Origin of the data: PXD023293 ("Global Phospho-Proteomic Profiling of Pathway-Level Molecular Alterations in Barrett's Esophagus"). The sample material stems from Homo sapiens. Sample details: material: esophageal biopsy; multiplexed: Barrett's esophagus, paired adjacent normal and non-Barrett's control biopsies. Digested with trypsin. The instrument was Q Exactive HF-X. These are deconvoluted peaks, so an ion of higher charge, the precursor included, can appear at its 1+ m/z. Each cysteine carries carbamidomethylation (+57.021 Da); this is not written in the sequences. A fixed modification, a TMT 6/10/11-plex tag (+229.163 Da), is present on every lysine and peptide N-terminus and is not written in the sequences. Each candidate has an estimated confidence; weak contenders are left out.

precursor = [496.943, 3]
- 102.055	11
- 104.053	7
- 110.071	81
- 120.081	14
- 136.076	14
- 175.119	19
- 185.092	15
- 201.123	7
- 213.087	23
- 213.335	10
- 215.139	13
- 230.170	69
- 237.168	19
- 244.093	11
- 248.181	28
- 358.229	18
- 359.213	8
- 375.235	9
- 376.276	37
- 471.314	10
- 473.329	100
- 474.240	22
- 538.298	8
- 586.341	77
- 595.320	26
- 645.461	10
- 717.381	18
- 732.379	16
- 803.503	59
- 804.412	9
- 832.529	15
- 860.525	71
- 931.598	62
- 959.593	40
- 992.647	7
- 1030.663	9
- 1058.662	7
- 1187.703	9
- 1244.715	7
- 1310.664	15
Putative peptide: QLDMSPDPK
Match probability: 0.99
Elemental formula: C59[13C]8H111N13[15N]2O20S; Share of listed intensity explained: 36%; Precursor neutral mass: 1487.807 Da
Peak identities: y1 at 376.276 | y2 at 473.329 | y2²⁺ at 237.168 | b1 at 358.229 | b2 at 471.314 | b3 at 586.341 | b4 at 717.381 | b5 at 804.412 | immonium M at 104.053 | tag ion at 230.170